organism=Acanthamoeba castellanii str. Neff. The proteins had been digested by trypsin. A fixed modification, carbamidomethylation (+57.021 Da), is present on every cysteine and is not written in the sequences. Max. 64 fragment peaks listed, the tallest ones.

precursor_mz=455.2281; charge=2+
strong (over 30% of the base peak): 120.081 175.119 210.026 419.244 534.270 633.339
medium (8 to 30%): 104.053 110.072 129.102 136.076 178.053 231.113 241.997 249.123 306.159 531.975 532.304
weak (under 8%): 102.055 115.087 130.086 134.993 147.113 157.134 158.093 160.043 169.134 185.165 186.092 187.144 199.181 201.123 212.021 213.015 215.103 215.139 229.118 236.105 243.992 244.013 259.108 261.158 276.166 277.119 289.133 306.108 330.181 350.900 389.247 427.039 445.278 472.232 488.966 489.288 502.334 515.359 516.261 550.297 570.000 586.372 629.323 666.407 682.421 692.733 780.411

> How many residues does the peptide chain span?
The peptide is 7 residues long.

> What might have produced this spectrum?
EFVDLMR
P(correct): 99%

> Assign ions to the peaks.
{"y1+": 175.119, "y2+": 306.159, "y3+": 419.244, "y4+": 534.270, "y5+": 633.339, "y6+": 780.411, "b2+": 277.119, "y1-NH3+": 158.093, "y2-NH3+": 289.133, "y4-H2O+": 516.261, "b2-H2O+": 259.108, "a1+": 102.055, "a2+": 249.123, "internal DL-CO": 201.123, "internal VD": 215.103, "internal DL": 229.118, "Imm-M": 104.053, "Imm-F": 120.081}

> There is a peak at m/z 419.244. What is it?
m/z 419.244 represents y3+, namely the last 3 residues (LMR), charge 1+.

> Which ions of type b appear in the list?
b2.

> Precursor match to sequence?
Error in ppm: -1.0 (calculated m/z 455.2286).